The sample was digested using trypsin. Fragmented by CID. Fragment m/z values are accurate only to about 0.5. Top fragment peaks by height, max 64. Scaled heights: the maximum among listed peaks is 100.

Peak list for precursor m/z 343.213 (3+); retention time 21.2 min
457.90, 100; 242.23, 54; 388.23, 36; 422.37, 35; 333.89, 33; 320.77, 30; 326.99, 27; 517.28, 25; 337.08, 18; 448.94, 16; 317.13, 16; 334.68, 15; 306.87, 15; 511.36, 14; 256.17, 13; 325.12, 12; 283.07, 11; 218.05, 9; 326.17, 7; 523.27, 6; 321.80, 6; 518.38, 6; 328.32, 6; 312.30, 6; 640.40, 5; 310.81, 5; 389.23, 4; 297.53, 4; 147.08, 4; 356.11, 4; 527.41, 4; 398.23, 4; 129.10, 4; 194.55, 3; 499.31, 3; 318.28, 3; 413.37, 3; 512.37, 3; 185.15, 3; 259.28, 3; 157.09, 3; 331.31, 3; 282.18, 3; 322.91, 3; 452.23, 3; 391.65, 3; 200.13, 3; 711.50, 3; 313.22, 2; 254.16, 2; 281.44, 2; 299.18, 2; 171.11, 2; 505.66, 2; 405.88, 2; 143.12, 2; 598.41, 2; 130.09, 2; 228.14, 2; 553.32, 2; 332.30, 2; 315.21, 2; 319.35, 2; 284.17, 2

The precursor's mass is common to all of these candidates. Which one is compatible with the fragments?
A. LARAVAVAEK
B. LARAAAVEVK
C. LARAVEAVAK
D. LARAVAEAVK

Candidate C.

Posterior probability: 99%
Peaks accounted for:
y1	147.08
y2	218.05
y3	317.13
y4	388.23
y5	517.28
y5²⁺	259.28
y8²⁺	422.37
y9²⁺	457.90
b2	185.15
b5	511.36
b5²⁺	256.17
b6	640.40
b6²⁺	320.77
b7	711.50
y1-H2O	129.10
y2-H2O	200.13
y9-H2O²⁺	448.94
a2	157.09
y4 isotope	389.23
b5 isotope	512.37
y5 isotope	518.38